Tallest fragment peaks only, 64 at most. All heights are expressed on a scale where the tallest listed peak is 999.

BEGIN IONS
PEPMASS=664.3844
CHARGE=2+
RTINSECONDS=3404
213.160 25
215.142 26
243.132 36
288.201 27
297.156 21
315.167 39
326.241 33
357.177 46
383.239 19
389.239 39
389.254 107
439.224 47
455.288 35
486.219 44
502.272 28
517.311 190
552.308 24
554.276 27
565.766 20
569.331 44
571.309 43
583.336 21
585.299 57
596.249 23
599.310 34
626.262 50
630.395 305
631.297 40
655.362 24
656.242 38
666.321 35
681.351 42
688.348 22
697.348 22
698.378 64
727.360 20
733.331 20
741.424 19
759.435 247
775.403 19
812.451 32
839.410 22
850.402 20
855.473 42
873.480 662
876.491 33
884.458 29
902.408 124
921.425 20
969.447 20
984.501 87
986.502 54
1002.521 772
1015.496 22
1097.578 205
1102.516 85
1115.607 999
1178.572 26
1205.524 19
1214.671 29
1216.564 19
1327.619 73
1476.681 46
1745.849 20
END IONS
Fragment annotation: 288.201 (y2), 389.254 (y3), 517.311 (y4), 630.395 (y5), 759.435 (y6), 873.480 (y7), 1002.521 (y8), 1115.607 (y9), 1214.671 (y10), 213.160 (b2), 326.241 (b3), 455.288 (b4), 569.331 (b5), 698.378 (b6), 741.424 (y6-H2O), 855.473 (y7-H2O), 984.501 (y8-H2O), 552.308 (b5-NH3), 681.351 (b6-NH3), 243.132 (int IE), 357.177 (int IEN), 486.219 (int IENE)
Leading candidate: IVIENELQTLR (99%)
Modified residues: none
Monoisotopic mass: 1326.7507 Da
Share of listed intensity explained: 71%
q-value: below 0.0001
Measured neutral mass: 1326.754 Da
Stretches of unproven order: L10-R11

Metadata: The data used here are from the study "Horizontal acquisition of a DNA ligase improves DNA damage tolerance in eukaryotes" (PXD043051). Taxon: Adineta vaga. Experimental condition: material: whole animal soluble protein extract. Protein digestion was performed with trypsin. Instrument = timsTOF Pro.